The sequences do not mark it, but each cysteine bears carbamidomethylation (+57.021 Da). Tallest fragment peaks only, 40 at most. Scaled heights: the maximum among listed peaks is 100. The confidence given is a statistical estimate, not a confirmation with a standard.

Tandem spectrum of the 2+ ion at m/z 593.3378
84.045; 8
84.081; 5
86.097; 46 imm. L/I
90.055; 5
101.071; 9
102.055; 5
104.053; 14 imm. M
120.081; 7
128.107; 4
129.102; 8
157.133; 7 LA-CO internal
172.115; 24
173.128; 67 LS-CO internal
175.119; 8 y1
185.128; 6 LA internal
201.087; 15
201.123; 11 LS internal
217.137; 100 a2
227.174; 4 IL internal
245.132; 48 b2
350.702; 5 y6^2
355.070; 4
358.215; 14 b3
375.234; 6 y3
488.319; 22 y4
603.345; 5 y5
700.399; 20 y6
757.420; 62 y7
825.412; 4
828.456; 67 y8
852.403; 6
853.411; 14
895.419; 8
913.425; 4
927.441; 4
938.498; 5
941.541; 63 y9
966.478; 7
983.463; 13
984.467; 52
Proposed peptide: MILAGPDILSR
Est. probability: 99%
PTMs: none; Formula: C52H92N14O15S; Monoisotopic mass: 1184.6587 Da; Precursor mass error: +2.0 ppm; Matched intensity: 73%; Species: Streptococcus mutans; Order not fixed by the main ion series: M1-I2, L9-S10

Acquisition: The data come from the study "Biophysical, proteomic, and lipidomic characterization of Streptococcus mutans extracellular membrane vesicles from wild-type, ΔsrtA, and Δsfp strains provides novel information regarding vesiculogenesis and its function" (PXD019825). Taxonomy: Streptococcus mutans serotype C. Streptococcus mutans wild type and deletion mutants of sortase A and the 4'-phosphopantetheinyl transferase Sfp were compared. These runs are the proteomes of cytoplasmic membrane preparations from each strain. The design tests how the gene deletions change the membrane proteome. Recorded for this sample: material: cytoplasmic membrane; medium: Terleckyj defined medium; genotype: srtA deletion. Peptides were produced with trypsin as the protease. Run on Q Exactive HF.